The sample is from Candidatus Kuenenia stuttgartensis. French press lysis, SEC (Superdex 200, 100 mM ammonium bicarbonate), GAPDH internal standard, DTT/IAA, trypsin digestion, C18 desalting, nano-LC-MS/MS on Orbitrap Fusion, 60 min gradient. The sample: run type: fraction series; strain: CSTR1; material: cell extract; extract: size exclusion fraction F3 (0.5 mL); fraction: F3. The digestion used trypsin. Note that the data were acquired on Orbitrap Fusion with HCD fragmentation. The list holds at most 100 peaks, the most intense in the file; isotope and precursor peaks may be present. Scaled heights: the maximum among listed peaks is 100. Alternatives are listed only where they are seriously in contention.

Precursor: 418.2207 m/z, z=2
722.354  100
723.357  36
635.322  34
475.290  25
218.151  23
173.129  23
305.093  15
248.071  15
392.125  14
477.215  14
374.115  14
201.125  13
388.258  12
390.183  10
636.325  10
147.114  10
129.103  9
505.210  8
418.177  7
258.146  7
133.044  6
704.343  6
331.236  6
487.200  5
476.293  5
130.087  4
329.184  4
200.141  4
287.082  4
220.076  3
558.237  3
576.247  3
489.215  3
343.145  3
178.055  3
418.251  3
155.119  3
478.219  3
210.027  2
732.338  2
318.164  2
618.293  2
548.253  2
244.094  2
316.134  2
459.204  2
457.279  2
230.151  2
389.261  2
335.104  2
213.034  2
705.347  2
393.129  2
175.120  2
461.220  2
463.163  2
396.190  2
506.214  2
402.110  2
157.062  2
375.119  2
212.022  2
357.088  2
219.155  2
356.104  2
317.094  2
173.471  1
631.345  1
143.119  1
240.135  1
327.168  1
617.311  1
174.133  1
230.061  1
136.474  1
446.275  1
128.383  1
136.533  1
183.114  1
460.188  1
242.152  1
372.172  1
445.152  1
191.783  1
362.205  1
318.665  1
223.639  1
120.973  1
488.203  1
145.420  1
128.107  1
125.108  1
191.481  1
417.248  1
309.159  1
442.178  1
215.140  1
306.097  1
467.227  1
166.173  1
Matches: {"ISC(+57.02)SGIAK": "99%"}
PTMs: carbamidomethylation on C3
Formula: C34H62N10O12S
Precursor mass error: -0.1 ppm
Intensity explained: 81%
Bonds covered: 7 of 7
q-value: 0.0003
Source protein: Similar to ResB-like c-type cytochrome synthesis protein (resB, Q1PZJ2)
Position in protein: 408-415
Species: Kuenenia stuttgartiensis
Stretches of unproven order: none
Annotated peaks: 722.354 [y7], 723.357 [y7 M+1], 635.322 [y6], 475.290 [y5], 218.151 [y2], 173.129 [a2], 305.093 [int C(+57.02)SG], 248.071 [int SC(+57.02)], 392.125 [int SC(+57.02)SG], 477.215 [a5], 201.125 [b2], 388.258 [y4], 636.325 [y6 M+1], 147.114 [y1], 129.103 [y1-H2O], 505.210 [b5], 418.177 [int C(+57.02)SGI], 258.146 [int SGI], 133.044 [imm(C(cam))], 704.343 [y7-H2O], 331.236 [y3], 487.200 [b5-H2O], 476.293 [y5 M+1], 130.087 [y1-NH3], 329.184 [int SGIA], 200.141 [y2-H2O], 287.082 [int C(+57.02)SG-H2O], 220.076 [int SC(+57.02)-CO], 343.145 [b3-H2O], 478.219 [a5 M+1], 318.164 [y6++], 618.293 [b6], 457.279 [y5-H2O], 389.261 [y4 M+1], 335.104 [int SC(+57.02)S], 705.347 [y7-H2O M+1], 393.129 [int SC(+57.02)SG M+1], 506.214 [b5 M+1], 219.155 [y2 M+1], 317.094 [int SC(+57.02)S-H2O], 240.135 [int SGI-H2O], 617.311 [y6-H2O], 174.133 [a2 M+1], 230.061 [int SC(+57.02)-H2O], 183.114 [b2-H2O], 242.152 [int GIA], 318.665 [y6++ M+1], 488.203 [b5-H2O M+1], 309.159 [y6-H2O++], 306.097 [int C(+57.02)SG M+1]